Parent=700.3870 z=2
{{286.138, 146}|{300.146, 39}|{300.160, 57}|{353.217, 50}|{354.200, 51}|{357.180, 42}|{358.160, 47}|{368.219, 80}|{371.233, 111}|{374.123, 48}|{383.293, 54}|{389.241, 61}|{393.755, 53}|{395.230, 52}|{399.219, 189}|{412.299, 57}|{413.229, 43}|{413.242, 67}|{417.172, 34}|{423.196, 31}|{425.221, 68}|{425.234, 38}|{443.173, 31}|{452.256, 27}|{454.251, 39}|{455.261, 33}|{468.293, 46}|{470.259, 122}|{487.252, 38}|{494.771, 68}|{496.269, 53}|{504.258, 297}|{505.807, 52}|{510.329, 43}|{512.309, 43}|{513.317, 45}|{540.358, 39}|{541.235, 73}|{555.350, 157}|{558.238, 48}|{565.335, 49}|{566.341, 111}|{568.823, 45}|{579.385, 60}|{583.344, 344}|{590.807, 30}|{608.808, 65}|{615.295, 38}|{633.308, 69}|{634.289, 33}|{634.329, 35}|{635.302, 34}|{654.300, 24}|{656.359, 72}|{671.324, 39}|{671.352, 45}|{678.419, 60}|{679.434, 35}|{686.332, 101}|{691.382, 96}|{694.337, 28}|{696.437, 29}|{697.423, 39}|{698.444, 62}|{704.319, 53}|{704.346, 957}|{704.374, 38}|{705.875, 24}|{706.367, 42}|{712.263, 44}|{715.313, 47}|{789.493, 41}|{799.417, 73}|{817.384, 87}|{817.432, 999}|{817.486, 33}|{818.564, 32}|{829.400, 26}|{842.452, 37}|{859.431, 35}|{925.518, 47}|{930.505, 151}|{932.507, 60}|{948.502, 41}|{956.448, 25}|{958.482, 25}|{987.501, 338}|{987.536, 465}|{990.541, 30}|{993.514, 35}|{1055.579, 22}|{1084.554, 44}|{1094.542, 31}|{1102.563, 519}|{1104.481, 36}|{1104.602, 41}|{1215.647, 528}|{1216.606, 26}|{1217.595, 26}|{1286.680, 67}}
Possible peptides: {"LALDGLLAEDELK": 0.65, "LAIDGLLAEDELK": 0.30}
I/L variants: identical fragment masses.
Neutral mass: 1398.759 Da
Fragment assignments (first sequence):
286.138 → int(LDG)
358.160 → int(DEL)
371.233 → y3-H2O
389.241 → y3
395.230 → b4-H2O
413.242 → b4
452.256 → b5-H2O
470.259 → b5
504.258 → y4
555.350 → a6
565.335 → b6-H2O
583.344 → b6
615.295 → y5-H2O
633.308 → y5
678.419 → b7-H2O
686.332 → y6-H2O
691.382 → p-H2O++
696.437 → b7
704.346 → y6
799.417 → y7-H2O
817.432 → y7
930.505 → y8
987.536 → y9
993.514 → b10-H2O
1084.554 → y10-H2O
1102.563 → y10
1215.647 → y11
1286.680 → y12

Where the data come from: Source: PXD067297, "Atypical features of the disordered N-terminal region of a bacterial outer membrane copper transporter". Biological source: Caulobacter vibrioides NA1000. The protein sample was treated with trypsin for digestion. Note that the instrument was timsTOF Pro.